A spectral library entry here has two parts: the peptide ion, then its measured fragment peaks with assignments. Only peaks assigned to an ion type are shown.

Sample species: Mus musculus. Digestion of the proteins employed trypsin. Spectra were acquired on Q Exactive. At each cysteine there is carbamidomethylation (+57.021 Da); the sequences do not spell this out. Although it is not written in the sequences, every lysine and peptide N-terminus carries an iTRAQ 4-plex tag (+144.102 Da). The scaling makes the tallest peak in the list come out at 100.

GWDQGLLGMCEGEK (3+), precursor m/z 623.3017
104.053	10	immonium M
133.043	15	immonium C(cam)
145.109	7	tag ion
262.086	6	int CE-28
290.080	8	int CE
291.215	41	y1
383.679	5	y5(2+)
388.210	7	b2
402.247	6	y2-18
420.258	10	y2
477.279	63	y3
503.238	41	b3
588.312	15	y4-18
606.322	26	y4
631.296	17	b4
688.318	100	b5
766.353	38	y5
773.407	25	a6
801.403	55	b6
897.393	7	y6
914.482	10	b7
954.414	25	y7
971.506	21	b8
1067.499	7	y8
Confidence in the match: 0.99

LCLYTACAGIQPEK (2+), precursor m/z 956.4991
133.043	15	immonium C(cam)
145.108	40	tag ion
230.199	8	a1
258.194	23	b1
289.096	15	int CAG
291.215	66	y1
390.230	12	a2
418.224	56	b2
420.258	20	y2
503.313	25	a3
517.310	100	y3
531.308	52	b3
627.357	19	y4-18
628.343	33	y4-17
666.379	11	a4
694.373	28	b4
777.410	20	b5-18
848.449	12	b6-18
Confidence in the match: 0.99

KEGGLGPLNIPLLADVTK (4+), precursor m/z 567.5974
145.108	3	tag ion
183.149	13	int PL-28
211.144	14	int PL
291.215	22	y1
300.155	3	int LAD
324.228	4	int IPL
325.186	6	int PLN
392.262	28	y2
415.752	26	b6(2+)
464.279	11	b7(2+)
491.331	15	y3
510.292	5	int PLLAD
520.820	22	b8(2+)
577.842	100	b9(2+)
606.358	18	y4
634.384	30	b10(2+)
677.395	20	y5
773.476	6	b5
790.479	12	y6
830.498	13	b6
903.563	4	y7
1000.615	8	y8
1154.677	6	b9
Confidence in the match: 0.99

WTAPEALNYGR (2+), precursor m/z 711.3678
136.076	55	immonium Y
145.109	71	tag ion
158.092	18	y1-17
175.119	78	y1
298.139	20	int APE
331.188	24	b1
432.235	16	b2
503.276	18	b3
693.370	30	y6
919.463	100	y8
990.495	39	y9
1091.547	77	y10
Confidence in the match: 0.99

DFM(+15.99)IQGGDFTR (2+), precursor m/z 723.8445
120.081	65	immonium F
145.108	18	tag ion
158.092	18	y1-17
175.119	80	y1
259.140	24	y2-17
260.136	90	b1
379.210	42	a2
407.205	44	b2
423.235	100	y3
490.242	93	b3-64
554.241	52	b3
603.327	15	b4-64
652.305	62	y6
691.846	45	prec-64(2+)
763.338	32	y7-17
780.364	54	y7
893.448	50	y8
976.486	45	y9-64
1123.554	62	y10-64
Confidence in the match: 0.99